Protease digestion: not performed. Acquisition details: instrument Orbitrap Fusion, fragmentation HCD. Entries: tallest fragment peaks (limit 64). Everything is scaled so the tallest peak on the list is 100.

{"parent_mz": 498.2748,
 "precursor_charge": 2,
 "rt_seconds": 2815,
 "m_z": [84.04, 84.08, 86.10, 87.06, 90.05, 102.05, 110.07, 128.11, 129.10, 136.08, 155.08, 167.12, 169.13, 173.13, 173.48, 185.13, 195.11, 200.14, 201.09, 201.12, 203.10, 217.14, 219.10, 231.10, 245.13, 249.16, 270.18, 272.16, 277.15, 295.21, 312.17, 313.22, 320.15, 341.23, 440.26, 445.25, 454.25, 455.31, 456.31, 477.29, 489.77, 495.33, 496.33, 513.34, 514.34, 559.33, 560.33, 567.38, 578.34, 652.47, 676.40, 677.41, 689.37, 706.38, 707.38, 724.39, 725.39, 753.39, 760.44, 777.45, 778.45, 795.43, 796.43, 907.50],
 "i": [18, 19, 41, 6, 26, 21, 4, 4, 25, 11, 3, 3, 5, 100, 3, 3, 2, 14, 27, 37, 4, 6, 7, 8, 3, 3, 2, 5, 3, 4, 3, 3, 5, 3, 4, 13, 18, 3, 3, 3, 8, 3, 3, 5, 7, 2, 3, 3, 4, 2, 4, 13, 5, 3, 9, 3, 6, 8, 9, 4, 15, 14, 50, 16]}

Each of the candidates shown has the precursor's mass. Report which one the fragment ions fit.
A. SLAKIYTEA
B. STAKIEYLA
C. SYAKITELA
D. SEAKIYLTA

Final answer: A, SLAKIYTEA. Matching the b and y ions to the spectrum gives 10 for A, 1 for B, 1 for C and 1 for D.

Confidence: confident
Fragment assignments: Imm-E-H2O 84.04; Imm-K-NH3 84.08; Imm-L/I 86.10; y1 90.05; Imm-E 102.05; Imm-Y 136.08; a2 173.13; internal LA 185.13; internal AK 200.14; y2-H2O 201.09; b2 201.12; internal TE-CO 203.10; y2 219.10; internal TE 231.10; internal IY-CO 249.16; b3 272.16; internal IY 277.15; internal LAK 313.22; y3 320.15; b5-H2O 495.33; b5 513.34; b6 676.40; y6-H2O 706.38; y6 724.39; b7 777.45; y7 795.43